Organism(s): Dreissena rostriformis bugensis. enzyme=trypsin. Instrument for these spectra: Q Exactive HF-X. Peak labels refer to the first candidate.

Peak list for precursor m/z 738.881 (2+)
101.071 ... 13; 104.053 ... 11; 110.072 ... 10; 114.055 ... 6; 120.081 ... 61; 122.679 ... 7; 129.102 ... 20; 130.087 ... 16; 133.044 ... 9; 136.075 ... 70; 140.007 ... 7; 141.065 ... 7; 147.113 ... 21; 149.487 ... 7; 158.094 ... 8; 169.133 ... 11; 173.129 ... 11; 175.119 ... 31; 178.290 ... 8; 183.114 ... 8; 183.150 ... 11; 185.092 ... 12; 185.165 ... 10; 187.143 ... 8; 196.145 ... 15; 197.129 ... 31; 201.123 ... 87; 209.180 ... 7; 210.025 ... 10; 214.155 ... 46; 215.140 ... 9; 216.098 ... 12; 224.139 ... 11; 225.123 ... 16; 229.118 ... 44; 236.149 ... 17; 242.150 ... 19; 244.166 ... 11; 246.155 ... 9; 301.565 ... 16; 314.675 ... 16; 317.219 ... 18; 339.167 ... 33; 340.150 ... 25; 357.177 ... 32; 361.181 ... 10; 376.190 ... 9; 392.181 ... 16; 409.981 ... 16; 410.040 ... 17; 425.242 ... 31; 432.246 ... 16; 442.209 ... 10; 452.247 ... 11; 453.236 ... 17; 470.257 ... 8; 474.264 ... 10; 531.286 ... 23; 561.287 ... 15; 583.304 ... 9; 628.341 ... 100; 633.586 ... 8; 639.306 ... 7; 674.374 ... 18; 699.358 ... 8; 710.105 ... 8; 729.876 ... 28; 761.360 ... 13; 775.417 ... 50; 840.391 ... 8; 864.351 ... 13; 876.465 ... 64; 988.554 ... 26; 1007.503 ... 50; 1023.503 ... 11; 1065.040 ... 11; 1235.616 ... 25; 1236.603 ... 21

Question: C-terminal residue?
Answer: The residue is lysine (K).

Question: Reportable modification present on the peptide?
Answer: No reportable modification.

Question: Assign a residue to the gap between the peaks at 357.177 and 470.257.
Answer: The two peaks differ by 113.080; this matches leucine or isoleucine (L/I), residue mass 113.084.

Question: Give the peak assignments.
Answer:
101.071,a1
104.053,Imm-M
129.102,y1-H2O
130.087,y1-NH3
147.113,y1
214.155,a2
224.139,b2-H2O
225.123,b2-NH3
242.150,b2
317.219,y3
339.167,b3-H2O
340.150,b3-NH3
357.177,b3
432.246,y4
452.247,b4-H2O
453.236,b4-NH3
470.257,b4
561.287,y5
674.374,y6
729.876,precursor-H2O^2+
775.417,y7
876.465,y8
1007.503,y9
1235.616,y11

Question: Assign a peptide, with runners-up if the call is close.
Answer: QLDIMTTLEDAVK, probability 99%

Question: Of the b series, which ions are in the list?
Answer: b2, b3 and b4.

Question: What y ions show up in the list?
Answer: y1, y3, y4, y5, y6, y7, y8, y9 and y11.